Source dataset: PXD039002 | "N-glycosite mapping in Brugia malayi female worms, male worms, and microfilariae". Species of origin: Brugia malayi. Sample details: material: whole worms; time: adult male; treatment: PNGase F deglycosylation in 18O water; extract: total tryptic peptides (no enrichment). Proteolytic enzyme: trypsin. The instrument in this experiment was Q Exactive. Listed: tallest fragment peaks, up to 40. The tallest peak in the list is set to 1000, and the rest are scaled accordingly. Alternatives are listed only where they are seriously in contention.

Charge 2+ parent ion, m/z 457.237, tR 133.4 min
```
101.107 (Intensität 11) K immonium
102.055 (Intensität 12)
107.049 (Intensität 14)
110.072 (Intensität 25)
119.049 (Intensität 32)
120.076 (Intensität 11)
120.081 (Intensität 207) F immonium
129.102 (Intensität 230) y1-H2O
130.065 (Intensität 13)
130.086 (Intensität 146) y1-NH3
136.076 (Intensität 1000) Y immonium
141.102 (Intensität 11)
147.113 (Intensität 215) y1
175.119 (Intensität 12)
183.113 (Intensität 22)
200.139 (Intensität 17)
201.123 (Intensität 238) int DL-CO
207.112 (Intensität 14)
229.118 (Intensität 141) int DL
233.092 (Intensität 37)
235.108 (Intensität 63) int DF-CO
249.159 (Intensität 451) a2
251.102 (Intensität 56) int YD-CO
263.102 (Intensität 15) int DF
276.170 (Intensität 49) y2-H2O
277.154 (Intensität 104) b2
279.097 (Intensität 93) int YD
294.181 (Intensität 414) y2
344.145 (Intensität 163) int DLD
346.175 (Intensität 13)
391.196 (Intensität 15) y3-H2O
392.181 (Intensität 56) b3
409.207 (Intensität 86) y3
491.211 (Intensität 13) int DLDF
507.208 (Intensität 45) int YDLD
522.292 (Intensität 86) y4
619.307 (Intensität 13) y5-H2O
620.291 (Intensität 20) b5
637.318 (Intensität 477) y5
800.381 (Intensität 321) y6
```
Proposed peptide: LYDLDFK
Match probability: 0.99
Calculated monoisotopic mass: 912.4593 Da
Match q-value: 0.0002